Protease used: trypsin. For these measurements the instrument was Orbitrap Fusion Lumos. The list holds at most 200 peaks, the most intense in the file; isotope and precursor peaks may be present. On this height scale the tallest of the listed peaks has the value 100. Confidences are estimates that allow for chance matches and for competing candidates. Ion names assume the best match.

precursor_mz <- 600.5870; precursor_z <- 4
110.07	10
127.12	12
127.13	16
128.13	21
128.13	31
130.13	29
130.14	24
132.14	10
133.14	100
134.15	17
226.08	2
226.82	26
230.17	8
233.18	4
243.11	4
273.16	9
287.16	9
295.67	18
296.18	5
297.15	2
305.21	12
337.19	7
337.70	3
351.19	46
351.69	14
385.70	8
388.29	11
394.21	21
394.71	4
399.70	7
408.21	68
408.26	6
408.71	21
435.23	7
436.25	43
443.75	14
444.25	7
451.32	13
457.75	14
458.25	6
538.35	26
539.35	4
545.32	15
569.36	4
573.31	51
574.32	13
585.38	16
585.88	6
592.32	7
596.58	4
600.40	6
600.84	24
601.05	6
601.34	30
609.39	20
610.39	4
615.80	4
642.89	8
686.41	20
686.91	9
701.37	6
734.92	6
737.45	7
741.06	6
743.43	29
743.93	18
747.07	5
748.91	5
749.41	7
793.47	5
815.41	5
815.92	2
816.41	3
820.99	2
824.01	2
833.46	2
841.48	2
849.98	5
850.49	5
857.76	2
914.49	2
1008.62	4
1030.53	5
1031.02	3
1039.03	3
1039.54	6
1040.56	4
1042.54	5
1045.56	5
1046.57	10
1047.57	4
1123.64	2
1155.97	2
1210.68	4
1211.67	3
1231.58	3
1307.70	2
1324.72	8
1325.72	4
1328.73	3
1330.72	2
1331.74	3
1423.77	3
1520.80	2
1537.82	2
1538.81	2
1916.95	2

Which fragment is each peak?
451.32 [y1], 538.35 [y2], 609.39 [y3], 737.45 [y4], 585.38 [y5++], 642.89 [y6++], 686.41 [y7++], 743.43 [y8++], 849.98 [y10++], 436.25 [b1], 573.31 [b2], 287.16 [b2++], 701.37 [b3], 351.19 [b3++], 815.41 [b4], 408.21 [b4++], 914.49 [b5], 457.75 [b5++], 615.80 [b8++], 734.92 [y8-NH3++], 841.48 [y10-NH3++], 399.70 [b4-NH3++], 408.26 [a1], 545.32 [a2], 243.11 [internal-QN], 749.41 [internal-NSDK[TMTpro]], 110.07 [imm(H)], 305.21 [cleaved tag], 127.12 [reporter ion], 127.13 [reporter ion], 128.13 [reporter ion], 128.13 [reporter ion], 130.13 [reporter ion], 130.14 [reporter ion], 132.14 [reporter ion], 133.14 [reporter ion], 134.15 [reporter ion], 351.69 [b3++ isotope], 408.71 [b4++ isotope], 458.25 [b5++ isotope], 539.35 [y2 isotope], 574.32 [b2 isotope], 585.88 [y5++ isotope], 610.39 [y3 isotope], 686.91 [y7++ isotope], 743.93 [y8++ isotope], 816.41 [b4 isotope], 850.49 [y10++ isotope]

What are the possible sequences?
- [TMTpro]-MHQNVNSDK[TMTpro]QASK[TMTpro] | 0.99